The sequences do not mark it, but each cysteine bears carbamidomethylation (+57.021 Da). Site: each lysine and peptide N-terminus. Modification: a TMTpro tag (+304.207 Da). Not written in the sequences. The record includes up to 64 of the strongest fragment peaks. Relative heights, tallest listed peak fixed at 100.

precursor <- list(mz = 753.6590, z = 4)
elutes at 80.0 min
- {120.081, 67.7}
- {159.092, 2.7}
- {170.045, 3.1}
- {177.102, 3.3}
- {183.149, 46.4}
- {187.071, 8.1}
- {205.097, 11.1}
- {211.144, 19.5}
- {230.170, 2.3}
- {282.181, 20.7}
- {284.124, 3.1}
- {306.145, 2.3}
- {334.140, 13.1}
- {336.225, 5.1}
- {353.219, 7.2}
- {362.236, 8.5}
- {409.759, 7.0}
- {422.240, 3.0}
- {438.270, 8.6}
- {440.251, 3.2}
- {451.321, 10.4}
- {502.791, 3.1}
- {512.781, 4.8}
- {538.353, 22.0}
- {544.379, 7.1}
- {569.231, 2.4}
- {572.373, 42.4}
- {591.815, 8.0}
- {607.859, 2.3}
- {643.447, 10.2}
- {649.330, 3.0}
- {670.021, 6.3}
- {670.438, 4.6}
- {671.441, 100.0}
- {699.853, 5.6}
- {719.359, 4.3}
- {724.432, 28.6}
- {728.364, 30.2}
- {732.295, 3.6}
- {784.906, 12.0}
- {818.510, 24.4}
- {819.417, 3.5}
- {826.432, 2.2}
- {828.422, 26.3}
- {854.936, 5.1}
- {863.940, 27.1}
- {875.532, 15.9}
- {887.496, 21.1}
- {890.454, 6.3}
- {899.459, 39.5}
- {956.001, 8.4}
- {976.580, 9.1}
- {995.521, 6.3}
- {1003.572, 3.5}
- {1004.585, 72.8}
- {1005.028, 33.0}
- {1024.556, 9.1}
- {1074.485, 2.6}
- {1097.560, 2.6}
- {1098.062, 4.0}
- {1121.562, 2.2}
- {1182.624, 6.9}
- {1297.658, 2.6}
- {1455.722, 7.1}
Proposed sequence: GPLVFGEPIAASLGTDGTHYWSK [99%]
Modified residues: only the fixed ones; Chemical formula: C127[13C]14H213N29[15N]4O39; Calculated monoisotopic mass: 3010.6050 Da; Bond coverage: 20 of 22; Taxon: Mus musculus; Order not shown by the fragments: P2-L3, G17-T18
Peaks accounted for: 120.081 [Imm-F], 159.092 [Imm-W], 177.102 [int(FG-CO)], 183.149 [int(PL-CO)], 187.071 [int(GE)], 205.097 [int(FG)], 211.144 [int(PL)], 282.181 [int(PIA)], 284.124 [int(GEP)], 334.140 [int(FGE)], 353.219 [int(PIAA)], 362.236 [b1], 440.251 [int(PIAAS)], 451.321 [y1], 512.781 [y5++], 538.353 [y2], 544.379 [a3], 572.373 [b3], 591.815 [y7++], 643.447 [a4], 649.330 [y8++], 670.021 [y16+++], 671.441 [b4], 699.853 [y9++], 719.359 [y10-H2O++], 724.432 [y3], 728.364 [y10++], 784.906 [y11++], 818.510 [b5], 819.417 [y12-H2O++], 828.422 [y12++], 854.936 [y13-H2O++], 863.940 [y13++], 875.532 [b6], 887.496 [y4], 890.454 [y14-H2O++], 899.459 [y14++], 956.001 [y15++], 995.521 [y16-H2O++], 1024.556 [y5], 1097.560 [y18++], 1098.062 [y18++ iso1], 1182.624 [y7], 1297.658 [y8], 1455.722 [y10]

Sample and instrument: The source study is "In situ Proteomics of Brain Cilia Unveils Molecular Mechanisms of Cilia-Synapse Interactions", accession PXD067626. Source organism: Mus musculus. The sample: extract: streptavidin-enriched biotinylated proteins; fraction: fraction 9. Proteins were cut into peptides with trypsin. Precursor fragmentation: HCD.